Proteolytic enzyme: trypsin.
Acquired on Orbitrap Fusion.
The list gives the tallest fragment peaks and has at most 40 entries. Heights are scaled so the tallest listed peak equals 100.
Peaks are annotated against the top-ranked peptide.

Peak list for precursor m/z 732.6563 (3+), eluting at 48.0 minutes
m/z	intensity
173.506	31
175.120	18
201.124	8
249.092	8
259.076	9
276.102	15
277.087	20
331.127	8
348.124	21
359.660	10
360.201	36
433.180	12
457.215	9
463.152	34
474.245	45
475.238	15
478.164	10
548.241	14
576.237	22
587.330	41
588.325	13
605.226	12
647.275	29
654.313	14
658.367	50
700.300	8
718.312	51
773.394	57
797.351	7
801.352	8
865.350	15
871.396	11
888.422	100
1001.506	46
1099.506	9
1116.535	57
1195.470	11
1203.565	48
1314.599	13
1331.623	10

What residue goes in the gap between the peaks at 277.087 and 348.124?
The spacing comes out at 71.037. That corresponds to alanine (A), residue mass 71.037.

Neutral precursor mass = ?
Using (m/z − 1.00728) × 3, the mass is 2194.947 Da.

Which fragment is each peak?
y1 +R = 175.12 | y3 +GQ = 360.20 | y4 +N = 474.25 | y5 +L = 587.33 | y6 +A = 658.37 | y7 +D = 773.39 | y8 +D = 888.42 | y9 +L = 1001.51 | y10 +D = 1116.54 | y11 +S = 1203.57 | y12 +Q = 1331.62 | b2 +M(ox)E = 277.09 | b3 +A = 348.12 | b4 +D = 463.15 | b5 +I = 576.24 | b6 +A = 647.28 | b7 +A = 718.31 | b8 +M(ox) = 865.35 | b11 +QSD = 1195.47 | y4-NH3 = 457.22 | y8-NH3 = 871.40 | y10-NH3 = 1099.51 | y12-NH3 = 1314.60 | b2-H2O = 259.08 | b7-CH4SO = 654.31 | b7-H2O = 700.30 | b8-CH4SO = 801.35 | a2 = 249.09 | a5 = 548.24 | M(ox)Q internal = 276.10 | QSD internal = 331.13 | M(ox)QSD internal = 478.16

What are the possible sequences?
- M(ox)EADIAAM(ox)QSDLDDALNGQR	near certain

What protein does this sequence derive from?
Paramyosin (MEDL_24660, A0A8S3RM96), residues 657 to 676.

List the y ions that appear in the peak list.
y1, y3, y4, y5, y6, y7, y8, y9, y10, y11 and y12.

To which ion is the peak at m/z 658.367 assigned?
The ion y6 gives the peak at m/z 658.367; it corresponds to the last 6 residues (ALNGQR), charge 1+.

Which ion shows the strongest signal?
You are looking at y8 at m/z 888.422, which corresponds to the last 8 residues (DDALNGQR), charge 1+.